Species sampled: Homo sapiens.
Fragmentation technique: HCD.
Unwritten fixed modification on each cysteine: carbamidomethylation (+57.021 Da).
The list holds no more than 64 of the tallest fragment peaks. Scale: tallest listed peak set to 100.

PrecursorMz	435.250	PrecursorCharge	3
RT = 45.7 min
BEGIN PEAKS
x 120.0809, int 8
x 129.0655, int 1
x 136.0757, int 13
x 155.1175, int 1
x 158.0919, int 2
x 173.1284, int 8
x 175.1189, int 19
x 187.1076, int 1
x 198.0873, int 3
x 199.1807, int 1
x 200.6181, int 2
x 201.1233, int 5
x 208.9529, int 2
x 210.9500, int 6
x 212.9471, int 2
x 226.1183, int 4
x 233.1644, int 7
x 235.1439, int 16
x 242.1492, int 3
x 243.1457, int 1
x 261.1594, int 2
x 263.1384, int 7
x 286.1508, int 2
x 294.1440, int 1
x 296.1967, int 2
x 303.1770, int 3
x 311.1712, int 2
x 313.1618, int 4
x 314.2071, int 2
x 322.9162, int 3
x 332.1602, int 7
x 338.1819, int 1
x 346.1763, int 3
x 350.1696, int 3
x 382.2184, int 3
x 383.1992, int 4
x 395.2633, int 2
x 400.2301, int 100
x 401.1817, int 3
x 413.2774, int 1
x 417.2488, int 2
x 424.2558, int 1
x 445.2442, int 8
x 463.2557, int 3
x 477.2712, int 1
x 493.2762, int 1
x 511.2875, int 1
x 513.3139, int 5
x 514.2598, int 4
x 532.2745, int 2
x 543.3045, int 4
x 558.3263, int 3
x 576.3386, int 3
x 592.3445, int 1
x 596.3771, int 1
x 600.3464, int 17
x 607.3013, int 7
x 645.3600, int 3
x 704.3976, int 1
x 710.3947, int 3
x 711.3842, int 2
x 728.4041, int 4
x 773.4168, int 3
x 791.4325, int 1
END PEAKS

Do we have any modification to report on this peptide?
None.

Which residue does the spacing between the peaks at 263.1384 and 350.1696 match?
The distance between the peaks is 87.0312, which fits the residue mass of serine (S), 87.0320.

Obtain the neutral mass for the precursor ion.
1302.728 Da, i.e. (m/z − 1.00728) × 3.

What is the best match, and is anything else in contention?
VYSILQSIPQR
ID confidence: secure, 99%

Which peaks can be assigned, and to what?
  400.2301 y3+
  175.1189 y1+
  600.3464 y5+
  235.1439 a2+
  136.0757 imm Y
  445.2442 b4-H2O+
  173.1284 int. SI-CO
  332.1602 b3-H2O+
  263.1384 b2+
  513.3139 y4+
  201.1233 int. SI
  383.1992 y3-NH3+
  226.1183 int. PQ
  728.4041 y6+
  558.3263 b5-H2O+
  303.1770 y2+
  576.3386 b5+
  242.1492 int. LQ
  710.3947 y6-H2O+
  463.2557 b4+
  350.1696 b3+
  382.2184 y3-H2O+
  773.4168 b7-H2O+
  314.2071 int. SIL
  296.1967 int. SIL-H2O
  286.1508 y2-NH3+
  711.3842 y6-NH3+
  200.6181 y3++
  158.0919 y1-NH3+
  791.4325 b7+
  477.2712 int. YSIL
  704.3976 b6+

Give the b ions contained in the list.
b2, b3, b4, b5, b6 and b7.

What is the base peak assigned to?
The peak at m/z 400.2301 comes from y3+, that is, the last 3 residues (PQR), charge 1+.

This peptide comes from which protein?
Exostosin-2 (EXT2, Q93063), residues 373 to 383.

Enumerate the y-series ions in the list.
y1, y2, y3, y4, y5 and y6.